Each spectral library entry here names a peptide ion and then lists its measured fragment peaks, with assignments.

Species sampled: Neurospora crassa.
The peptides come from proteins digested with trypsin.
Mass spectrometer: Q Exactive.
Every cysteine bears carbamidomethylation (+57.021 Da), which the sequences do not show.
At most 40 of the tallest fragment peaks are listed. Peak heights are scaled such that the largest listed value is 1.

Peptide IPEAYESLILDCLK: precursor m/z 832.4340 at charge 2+
- 101.072 = 0.16
- 102.056 = 0.18 <immonium E>
- 104.054 = 0.14
- 110.072 = 0.23
- 120.081 = 0.42
- 129.103 = 0.45 <y1-H2O>
- 130.087 = 0.22 <y1-NH3>
- 136.076 = 0.84 <immonium Y>
- 147.113 = 0.33 <y1>
- 159.092 = 0.21
- 169.098 = 0.15
- 175.119 = 0.25
- 183.149 = 0.24 <a2>
- 184.074 = 0.20
- 199.108 = 0.61 <internal-PE-CO>
- 201.124 = 0.16 <internal-SL>
- 211.144 = 0.25 <b2>
- 215.139 = 0.13
- 227.103 = 0.89 <internal-PE>
- 250.119 = 0.28
- 260.197 = 0.18 <y2>
- 278.115 = 0.13
- 293.113 = 0.15 <internal-YE>
- 298.140 = 1.00 <internal-PEA>
- 330.168 = 0.15 <internal-ESL>
- 340.189 = 0.19 <b3>
- 389.149 = 0.16 <internal-LDC>
- 411.224 = 0.17 <b4>
- 420.229 = 0.39 <y3>
- 433.210 = 0.18
- 443.241 = 0.28
- 461.204 = 0.21 <internal-PEAY>
- 535.256 = 0.37 <y4>
- 590.248 = 0.16 <internal-PEAYE>
- 648.340 = 0.51 <y5>
- 761.426 = 0.28 <y6>
- 961.540 = 0.34 <y8>
- 1090.583 = 0.25 <y9>
- 1253.649 = 0.23 <y10>
- 1324.679 = 0.20 <y11>
Confidence in the match: 0.99

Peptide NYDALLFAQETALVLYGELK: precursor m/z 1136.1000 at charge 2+
- 110.072 = 0.14
- 120.081 = 0.31 <immonium F>
- 129.103 = 0.34 <y1-H2O>
- 130.087 = 0.10 <y1-NH3>
- 136.076 = 0.38 <immonium Y>
- 147.113 = 0.14 <y1>
- 183.149 = 0.15
- 184.073 = 0.12
- 185.128 = 0.16 <internal-AL>
- 185.165 = 0.14
- 187.072 = 0.13 <internal-DA>
- 191.118 = 0.14
- 215.139 = 0.12
- 250.118 = 0.58 <a2>
- 258.108 = 0.10 <internal-QE>
- 260.197 = 0.44 <y2>
- 261.087 = 0.14 <b2-NH3>
- 278.113 = 1.00 <b2>
- 300.156 = 0.44 <internal-DAL>
- 350.135 = 0.52 <internal-YDA>
- 376.116 = 0.25 <b3-NH3>
- 393.141 = 0.83 <b3>
- 414.198 = 0.12
- 446.260 = 0.51 <y4>
- 447.152 = 0.35 <b4-NH3>
- 463.215 = 0.12 <internal-YDAL>
- 464.177 = 0.81 <b4>
- 532.240 = 0.37
- 560.235 = 0.29 <b5-NH3>
- 577.261 = 0.41 <b5>
- 609.320 = 0.51 <y5>
- 690.343 = 0.12 <b6>
- 722.407 = 0.53 <y6>
- 723.400 = 0.10
- 821.477 = 0.27 <y7>
- 934.555 = 0.13 <y8>
- 1090.572 = 0.10
- 1106.640 = 0.10 <y10>
- 1235.674 = 0.11 <y11>
- 1434.770 = 0.10 <y13>
Confidence in the match: 0.99

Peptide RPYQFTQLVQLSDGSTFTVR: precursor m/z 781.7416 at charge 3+
- 101.072 = 0.48 <immonium Q>
- 120.081 = 0.53 <immonium F>
- 129.103 = 0.52
- 136.076 = 0.34 <immonium Y>
- 147.113 = 0.20
- 159.092 = 0.50
- 169.134 = 0.15
- 173.129 = 0.15 <internal-LS-CO>
- 175.119 = 0.39 <y1>
- 184.074 = 0.15
- 185.165 = 0.27 <internal-LV-CO>
- 197.129 = 0.20
- 201.123 = 0.21 <internal-LS>
- 213.160 = 0.16 <internal-LV>
- 226.119 = 0.23
- 228.135 = 0.17 <internal-VQ>
- 233.131 = 0.38
- 242.150 = 0.16 <internal-QL>
- 388.199 = 0.31 <b6-H2O++>
- 452.227 = 0.20 <b7-H2O++>
- 461.233 = 0.21 <b7++>
- 517.777 = 0.32 <b8++>
- 545.284 = 0.20 <b4>
- 623.351 = 0.17 <y5>
- 692.353 = 0.18 <b5>
- 702.398 = 0.16
- 767.405 = 0.90 <y7>
- 882.432 = 0.49 <y8>
- 921.461 = 0.90 <b7>
- 923.496 = 0.16
- 969.464 = 1.00 <y9>
- 1006.550 = 0.37 <a8>
- 1034.546 = 0.62 <b8>
- 1055.629 = 0.17
- 1082.547 = 0.41 <y10>
- 1105.619 = 0.30 <a9>
- 1133.616 = 0.35 <b9>
- 1193.586 = 0.19 <y11-NH3>
- 1210.609 = 0.30 <y11>
- 1261.672 = 0.23 <b10>
Confidence in the match: 0.99

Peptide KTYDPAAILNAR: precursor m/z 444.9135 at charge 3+
- 110.072 = 0.61
- 115.087 = 0.13
- 116.071 = 0.22
- 120.081 = 1.00
- 129.103 = 0.71
- 130.065 = 0.18
- 130.087 = 0.23
- 136.076 = 0.70 <immonium Y>
- 143.118 = 0.12
- 147.113 = 0.26
- 157.134 = 0.45
- 158.093 = 0.25 <y1-NH3>
- 159.092 = 0.21
- 173.129 = 0.12
- 175.119 = 0.75 <y1>
- 183.150 = 0.11
- 185.129 = 0.16
- 207.113 = 0.64
- 215.139 = 0.12
- 235.144 = 0.29
- 260.198 = 0.14
- 263.139 = 0.13
- 288.203 = 0.23
- 343.171 = 0.12 <y3-NH3>
- 359.028 = 0.17
- 360.199 = 0.38 <y3>
- 435.163 = 0.13
- 462.234 = 0.12
- 473.284 = 0.73 <y4>
- 490.230 = 0.12 <b4-H2O>
- 508.242 = 0.55 <b4>
- 513.317 = 0.30
- 586.367 = 0.32 <y5>
- 591.315 = 0.16
- 626.400 = 0.15
- 655.312 = 0.14
- 657.406 = 0.35 <y6>
- 676.332 = 0.16 <b6>
- 747.366 = 0.21 <b7>
- 809.432 = 0.18
Confidence in the match: 0.99

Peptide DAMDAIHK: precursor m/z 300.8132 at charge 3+
- 101.071 = 0.06
- 104.053 = 0.55 <immonium M>
- 110.072 = 1.00 <immonium H>
- 114.056 = 0.12
- 120.081 = 0.33
- 124.039 = 0.07
- 127.087 = 0.21
- 129.103 = 0.39 <y1-H2O>
- 130.087 = 0.20 <y1-NH3>
- 136.076 = 0.12
- 141.066 = 0.18
- 147.113 = 0.21 <y1>
- 156.077 = 0.17
- 157.134 = 0.10
- 159.077 = 0.64 <a2>
- 166.061 = 0.08
- 171.149 = 0.21
- 175.090 = 0.09
- 175.119 = 0.47
- 187.072 = 0.11 <b2>
- 196.436 = 0.09
- 207.076 = 0.07
- 235.148 = 0.09
- 248.152 = 0.07
- 251.151 = 0.13 <internal-IH>
- 255.146 = 0.12
- 266.161 = 0.27 <y2-H2O>
- 272.172 = 0.18
- 284.172 = 0.32 <y2>
- 288.203 = 0.06
- 318.113 = 0.07 <b3>
- 322.187 = 0.09 <internal-AIH>
- 338.182 = 0.07
- 359.240 = 0.09
- 397.256 = 0.11 <y3>
- 403.213 = 0.24
- 437.213 = 0.06 <internal-DAIH>
- 468.293 = 0.10 <y4>
- 502.280 = 0.13
- 583.322 = 0.14 <y5>
Confidence in the match: 0.99